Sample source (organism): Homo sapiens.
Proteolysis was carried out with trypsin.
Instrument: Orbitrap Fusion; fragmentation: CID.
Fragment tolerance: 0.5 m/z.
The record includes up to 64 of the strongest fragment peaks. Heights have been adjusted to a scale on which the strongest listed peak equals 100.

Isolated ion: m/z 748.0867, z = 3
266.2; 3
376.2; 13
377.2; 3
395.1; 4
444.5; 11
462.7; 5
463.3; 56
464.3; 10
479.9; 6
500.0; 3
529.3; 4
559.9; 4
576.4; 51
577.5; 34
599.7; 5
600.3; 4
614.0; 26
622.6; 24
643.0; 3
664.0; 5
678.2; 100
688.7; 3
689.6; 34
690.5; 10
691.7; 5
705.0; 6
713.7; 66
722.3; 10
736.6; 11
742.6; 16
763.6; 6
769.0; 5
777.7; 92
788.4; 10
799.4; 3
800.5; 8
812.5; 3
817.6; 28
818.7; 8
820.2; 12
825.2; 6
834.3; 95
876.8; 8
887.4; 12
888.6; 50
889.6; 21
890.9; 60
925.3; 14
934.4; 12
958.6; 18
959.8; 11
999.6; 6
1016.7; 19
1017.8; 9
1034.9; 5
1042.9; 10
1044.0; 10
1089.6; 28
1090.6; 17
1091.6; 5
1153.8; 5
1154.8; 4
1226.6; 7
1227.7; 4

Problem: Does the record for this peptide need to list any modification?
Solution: Yes: a TMT 6/10/11-plex tag on the N-terminus, carbamidomethylation on C4 and a TMT 6/10/11-plex tag on K16.

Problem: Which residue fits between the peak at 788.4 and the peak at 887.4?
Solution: Between the peaks lies a gap of 99.0, matching valine (V), for which the residue mass is 99.1.

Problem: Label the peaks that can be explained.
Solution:
* 376.2 = y1 +K[TMT6plex]
* 463.3 = y2 +S
* 576.4 = y3 +I
* 689.6 = y4 +L
* 817.6 = y5 +Q
* 888.6 = y6 +A
* 1016.7 = y7 +Q
* 1153.8 = y8 +H
* 643.0 = y9++ +M
* 529.3 = b3 +[TMT6plex]-GLE
* 788.4 = b5 +C[Carbamidomethyl]V
* 887.4 = b6 +V
* 958.6 = b7 +A
* 1089.6 = b8 +M
* 1226.6 = b9 +H
* 614.0 = b9++
* 678.2 = b10++ +Q
* 713.7 = b11++ +A
* 834.3 = b13++ +QL
* 890.9 = b14++ +I
* 934.4 = b15++ +S
* 800.5 = y5-NH3
* 999.6 = y7-NH3
* 777.7 = y12++ or b12++
* 377.2 = y1 M+1
* 464.3 = y2 M+1
* 690.5 = y4 M+1
* 818.7 = y5 M+1
* 889.6 = y6 M+1
* 959.8 = b7 M+1
* 1017.8 = y7 M+1
* 1090.6 = b8 M+1
* 1154.8 = y8 M+1
* 1227.7 = b9 M+1

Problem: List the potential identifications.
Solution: [TMT6plex]-GLEC[Carbamidomethyl]VVAMHQAQLISK[TMT6plex]
Certainty: secure, 99%
Not ruled out: nothing close

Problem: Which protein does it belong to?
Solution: Eukaryotic translation initiation factor 5 (EIF5, P55010), residues 317 to 332.

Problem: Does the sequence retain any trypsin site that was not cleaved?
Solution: No.

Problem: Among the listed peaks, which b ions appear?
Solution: b3, b5, b6, b7, b8, b9, b10, b11, b13, b14 and b15.

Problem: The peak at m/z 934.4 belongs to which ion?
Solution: The ion observed at m/z 934.4 is b15++. It represents the first 15 residues (GLECVVAMHQAQLIS), charge 2+.